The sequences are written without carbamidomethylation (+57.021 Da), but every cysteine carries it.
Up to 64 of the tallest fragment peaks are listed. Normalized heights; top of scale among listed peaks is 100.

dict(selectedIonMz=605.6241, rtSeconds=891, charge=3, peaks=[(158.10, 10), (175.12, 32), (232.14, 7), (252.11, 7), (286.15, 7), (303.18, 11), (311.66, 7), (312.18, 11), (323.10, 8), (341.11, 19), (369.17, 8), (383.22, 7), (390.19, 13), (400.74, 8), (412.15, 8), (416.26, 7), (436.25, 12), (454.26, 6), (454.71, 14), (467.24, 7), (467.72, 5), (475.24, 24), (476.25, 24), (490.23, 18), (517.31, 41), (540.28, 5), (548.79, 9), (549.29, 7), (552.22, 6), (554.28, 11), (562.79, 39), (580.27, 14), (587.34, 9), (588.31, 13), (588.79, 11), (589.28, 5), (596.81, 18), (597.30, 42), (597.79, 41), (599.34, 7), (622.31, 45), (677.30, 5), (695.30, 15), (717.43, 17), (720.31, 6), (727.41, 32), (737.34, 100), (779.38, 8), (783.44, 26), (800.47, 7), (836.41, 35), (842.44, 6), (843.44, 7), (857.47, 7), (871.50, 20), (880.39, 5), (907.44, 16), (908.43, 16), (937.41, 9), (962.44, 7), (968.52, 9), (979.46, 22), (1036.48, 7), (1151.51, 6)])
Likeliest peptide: VKNHNADEAVDFYHR, very high, 99%
Calculated monoisotopic mass: 1813.8496 Da
Mass error: +0.5 ppm
Explained intensity: 37%
Cleavages seen: 8 of 14
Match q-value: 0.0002
Order taken from the database: V1-A6, H14-R15
Assignments:
ion	m/z
y4^2	311.66
y2	312.18
y5^2	369.17
b7^2	390.19
b8^2	454.71
y3	475.24
b9^2	490.23
y4	622.31
y5-NH3	720.31
y5	737.34
b7	779.38
y6	836.41
y7	907.44
b8	908.43
b9-NH3	962.44
b9	979.46
y8	1036.48
y9	1151.51

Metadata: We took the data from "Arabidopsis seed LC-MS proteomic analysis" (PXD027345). Organism: Arabidopsis thaliana. Conditions of this sample: strain: Columbia-0; material: germinating seeds; genotype: wild type; extract: total protein, chloroform/methanol precipitation, tryptic digest. The peptides come from proteins digested with trypsin. Spectra were recorded on Q Exactive HF using HCD fragmentation.